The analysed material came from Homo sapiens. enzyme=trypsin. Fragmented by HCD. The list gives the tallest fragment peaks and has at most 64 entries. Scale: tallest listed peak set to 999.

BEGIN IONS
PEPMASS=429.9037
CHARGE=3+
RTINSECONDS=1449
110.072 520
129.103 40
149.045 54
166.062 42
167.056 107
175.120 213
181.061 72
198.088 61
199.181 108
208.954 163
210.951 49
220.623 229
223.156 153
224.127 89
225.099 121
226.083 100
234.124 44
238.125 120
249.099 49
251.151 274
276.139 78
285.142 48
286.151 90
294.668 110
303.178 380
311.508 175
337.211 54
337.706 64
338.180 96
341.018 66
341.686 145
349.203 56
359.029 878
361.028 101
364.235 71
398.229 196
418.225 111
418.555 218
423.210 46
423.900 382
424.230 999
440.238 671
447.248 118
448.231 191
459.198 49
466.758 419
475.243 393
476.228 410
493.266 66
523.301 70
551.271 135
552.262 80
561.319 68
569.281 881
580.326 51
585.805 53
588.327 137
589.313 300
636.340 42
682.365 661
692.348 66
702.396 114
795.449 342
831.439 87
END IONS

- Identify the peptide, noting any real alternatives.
  QNLHLIEHQR 99%

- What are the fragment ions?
  prec-NH3³⁺ (424.23); y4 (569.28); y3 (440.24); y5 (682.37); H immonium (110.07); y7²⁺ (466.76); b4-NH3 (476.23); b4-H2O (475.24); prec-H2O³⁺ (423.90); y2 (303.18); y6 (795.45); b5-NH3 (589.31); int(LH) (251.15); y3²⁺ (220.62); y1 (175.12); y6²⁺ (398.23); y7³⁺ (311.51); int(LH-CO) (223.16); y5²⁺ (341.69); b5-H2O (588.33); y4-H2O (551.27); b2-H2O (225.10); b4-H2O²⁺ (238.13); b6-NH3 (702.40); b5-H2O²⁺ (294.67); b2-NH3 (226.08); b3-H2O (338.18); y2-NH3 (286.15); b7-NH3 (831.44); y4-H2O²⁺ (276.14); int(LHL) (364.24); y8²⁺ (523.30); b8²⁺ (493.27); y8³⁺ (349.20); y9²⁺ (580.33); y4²⁺ (285.14); y3-NH3 (423.21)